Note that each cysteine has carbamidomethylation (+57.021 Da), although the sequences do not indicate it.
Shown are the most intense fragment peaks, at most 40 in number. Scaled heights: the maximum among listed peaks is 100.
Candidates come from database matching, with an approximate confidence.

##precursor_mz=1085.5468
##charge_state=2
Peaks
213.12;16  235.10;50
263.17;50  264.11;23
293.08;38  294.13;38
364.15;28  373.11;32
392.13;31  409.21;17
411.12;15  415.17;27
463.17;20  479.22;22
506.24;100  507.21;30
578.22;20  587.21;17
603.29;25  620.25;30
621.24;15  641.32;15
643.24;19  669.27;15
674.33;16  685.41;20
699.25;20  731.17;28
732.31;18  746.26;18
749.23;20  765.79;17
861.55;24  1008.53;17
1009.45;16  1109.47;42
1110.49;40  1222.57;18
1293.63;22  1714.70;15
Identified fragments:
y2+	294.13
y3+	409.21
y4+	506.24
y5+	620.25
y7+	861.55
y8+	1008.53
y9+	1109.47
y10+	1222.57
y11+	1293.63
b2+	263.17
b3+	392.13
b4+	463.17
b6-H2O+	746.26
a2+	235.10
a3+	364.15
y4+ isotope	507.21
Proposed peptides: {"VYEAWDLALTFIQNPDFK": "99%"}
Formula: C104H148N22O29; Matched intensity: 51%; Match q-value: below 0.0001; From protein: Cob(I)yrinic acid a,c-diamide adenosyltransferase (Tery_0786, Q117W8); Neutral mass: 2169.079 Da; Residues the ladder does not order: V1-Y2, W5-L7, I12-Q13, F17-K18

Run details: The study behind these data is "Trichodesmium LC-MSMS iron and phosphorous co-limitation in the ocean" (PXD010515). Species of origin: Trichodesmium erythraeum IMS101. Conditions of this sample: strain: IMS101. The digestion used trypsin. Acquisition was done on Orbitrap Fusion. Expect fragment mass errors of up to 0.5 m/z.